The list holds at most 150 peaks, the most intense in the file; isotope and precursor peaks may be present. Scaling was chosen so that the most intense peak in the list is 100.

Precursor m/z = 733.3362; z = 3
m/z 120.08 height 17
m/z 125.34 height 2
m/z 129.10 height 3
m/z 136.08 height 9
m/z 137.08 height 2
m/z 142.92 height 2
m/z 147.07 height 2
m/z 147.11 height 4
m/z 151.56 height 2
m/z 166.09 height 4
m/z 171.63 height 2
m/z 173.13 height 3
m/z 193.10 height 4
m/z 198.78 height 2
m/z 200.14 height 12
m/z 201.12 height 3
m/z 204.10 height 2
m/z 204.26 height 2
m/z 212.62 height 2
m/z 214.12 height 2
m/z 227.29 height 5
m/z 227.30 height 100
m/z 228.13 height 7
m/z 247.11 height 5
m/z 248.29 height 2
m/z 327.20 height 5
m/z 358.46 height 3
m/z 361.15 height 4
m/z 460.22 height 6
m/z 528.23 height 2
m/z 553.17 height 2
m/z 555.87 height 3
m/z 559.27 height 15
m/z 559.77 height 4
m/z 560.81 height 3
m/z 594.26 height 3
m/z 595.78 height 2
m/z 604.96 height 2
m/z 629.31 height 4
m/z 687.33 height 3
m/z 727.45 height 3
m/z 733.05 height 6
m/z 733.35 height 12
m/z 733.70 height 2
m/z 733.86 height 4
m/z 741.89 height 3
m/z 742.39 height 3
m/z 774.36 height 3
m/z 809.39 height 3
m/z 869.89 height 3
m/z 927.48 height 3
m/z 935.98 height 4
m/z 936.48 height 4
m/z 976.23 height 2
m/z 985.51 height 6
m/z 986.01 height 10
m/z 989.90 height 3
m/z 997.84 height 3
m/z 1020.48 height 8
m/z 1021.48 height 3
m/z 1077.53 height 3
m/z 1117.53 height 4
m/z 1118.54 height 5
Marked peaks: 120.08 = imm(F), 129.10 = y1-H2O, 136.08 = imm(Y), 137.08 = imm(Y) isotope, 147.11 = y1, 200.14 = y2-H2O, 201.12 = y2-NH3, 247.11 = b2, 361.15 = b3, 460.22 = b4, 559.27 = y9++, 559.77 = y9++ isotope, 629.31 = y5-H2O, 869.89 = y14++, 1020.48 = y8, 1021.48 = y8 isotope, 1117.53 = y9, 1118.54 = y9 isotope
First choice: VM[Oxidation]NVPDFDFPPEFYEHAK
Probability correct: 85%
Lower-ranked matches: another sequence or form (15%)
Monoisotopic mass: 2196.9826 Da
Intensity explained: 31%
Bonds covered: 6 of 17
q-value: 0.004
Order not fixed by the main ion series: V1-M2, P5-F9, P11-A17

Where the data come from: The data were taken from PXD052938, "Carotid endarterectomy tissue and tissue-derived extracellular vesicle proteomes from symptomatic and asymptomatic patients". Origin (species): Homo sapiens. Digestion of the proteins employed trypsin. Mass spectrometer: Orbitrap Exploris 480. Fragmentation method: HCD.